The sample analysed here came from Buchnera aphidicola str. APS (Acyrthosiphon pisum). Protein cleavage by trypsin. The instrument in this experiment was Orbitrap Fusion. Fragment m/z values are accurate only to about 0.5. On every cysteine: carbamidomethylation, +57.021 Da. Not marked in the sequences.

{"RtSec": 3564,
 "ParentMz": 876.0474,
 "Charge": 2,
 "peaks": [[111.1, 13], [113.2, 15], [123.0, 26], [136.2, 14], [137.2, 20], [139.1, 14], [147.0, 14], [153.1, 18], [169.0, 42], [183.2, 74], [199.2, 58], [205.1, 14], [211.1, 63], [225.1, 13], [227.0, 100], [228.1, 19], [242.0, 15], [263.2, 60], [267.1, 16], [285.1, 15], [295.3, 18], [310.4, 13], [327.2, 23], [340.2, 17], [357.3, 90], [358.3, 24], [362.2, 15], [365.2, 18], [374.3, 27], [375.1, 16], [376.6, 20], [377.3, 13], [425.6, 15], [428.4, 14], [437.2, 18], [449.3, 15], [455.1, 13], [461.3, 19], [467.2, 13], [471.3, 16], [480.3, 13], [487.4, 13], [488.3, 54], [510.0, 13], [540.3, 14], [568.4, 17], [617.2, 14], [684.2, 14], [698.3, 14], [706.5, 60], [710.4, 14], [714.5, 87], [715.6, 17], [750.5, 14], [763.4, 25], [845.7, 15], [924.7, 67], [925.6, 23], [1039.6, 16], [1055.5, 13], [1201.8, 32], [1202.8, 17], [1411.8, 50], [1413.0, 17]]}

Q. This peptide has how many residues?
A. Residue count: 15.

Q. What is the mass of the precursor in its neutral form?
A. The neutral mass is 1750.080 Da, from (m/z − 1.00728) × 2.

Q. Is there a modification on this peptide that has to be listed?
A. No modification to report.

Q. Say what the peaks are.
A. 147.0 is y_1 +K, 357.3 is y_3 +PI, 617.2 is y_5 +FI, 714.5 is y_6 +P, 924.7 is y_8 +PI, 1201.8 is y_10 +YN, 1411.8 is y_12 +PI, 706.5 is y_12 2+, 227.0 is b_2 +LI, 340.2 is b_3 +L, 437.2 is b_4 +P, 199.2 is a_2, 136.2 is imm. Y, 358.3 is y_3 iso1, 715.6 is y_6 iso1, 925.6 is y_8 iso1, 1202.8 is y_10 iso1

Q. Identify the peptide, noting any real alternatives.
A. LILPIYNPIPFIPIK
Confidence: firm, 99%

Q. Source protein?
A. Acetylornithine/succinyldiaminopimelate aminotransferase (argD, P57600), residues 16 to 30.

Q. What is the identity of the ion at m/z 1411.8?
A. Identity of m/z 1411.8: y_12 - the last 12 residues (PIYNPIPFIPIK), charge 1+.

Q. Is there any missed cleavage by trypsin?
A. It has none.